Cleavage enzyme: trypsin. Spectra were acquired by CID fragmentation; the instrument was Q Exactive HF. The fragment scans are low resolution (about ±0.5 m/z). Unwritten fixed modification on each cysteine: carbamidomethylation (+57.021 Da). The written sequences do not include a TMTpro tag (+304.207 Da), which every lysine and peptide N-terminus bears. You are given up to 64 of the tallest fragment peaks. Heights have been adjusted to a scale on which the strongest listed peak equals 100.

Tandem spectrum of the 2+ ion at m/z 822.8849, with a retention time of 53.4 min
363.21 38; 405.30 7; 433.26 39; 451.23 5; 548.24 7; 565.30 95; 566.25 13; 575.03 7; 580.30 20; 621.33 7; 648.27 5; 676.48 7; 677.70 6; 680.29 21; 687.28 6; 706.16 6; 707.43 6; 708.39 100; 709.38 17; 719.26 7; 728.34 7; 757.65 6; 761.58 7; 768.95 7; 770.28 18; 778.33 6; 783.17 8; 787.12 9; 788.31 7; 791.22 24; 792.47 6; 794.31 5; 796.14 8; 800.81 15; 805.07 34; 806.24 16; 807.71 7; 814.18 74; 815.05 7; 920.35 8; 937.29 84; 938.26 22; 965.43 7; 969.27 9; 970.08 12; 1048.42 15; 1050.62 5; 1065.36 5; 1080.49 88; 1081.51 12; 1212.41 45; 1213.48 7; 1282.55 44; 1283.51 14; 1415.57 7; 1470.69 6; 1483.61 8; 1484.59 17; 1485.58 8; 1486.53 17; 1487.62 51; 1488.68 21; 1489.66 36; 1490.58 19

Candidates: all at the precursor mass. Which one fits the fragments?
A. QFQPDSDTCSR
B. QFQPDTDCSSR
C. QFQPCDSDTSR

Answer: C
Count of matched b and y ions: 10 for A, 10 for B and 14 for C.

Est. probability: 99%
Labelled peaks: y3 363.21, a1 405.30, b1 433.26, y5-NH3 548.24, y5 565.30, y5 13C 566.25, b2 580.30, y6 680.29, b3 708.39, b3 13C 709.38, prec-H2O++ 814.18, y8-NH3 920.35, y8 937.29, y8 13C 938.26, b5 965.43, y9-NH3 1048.42, y9 1065.36, b6 1080.49, b6 13C 1081.51, y10 1212.41, y10 13C 1213.48, b8 1282.55, b8 13C 1283.51, b10 1470.69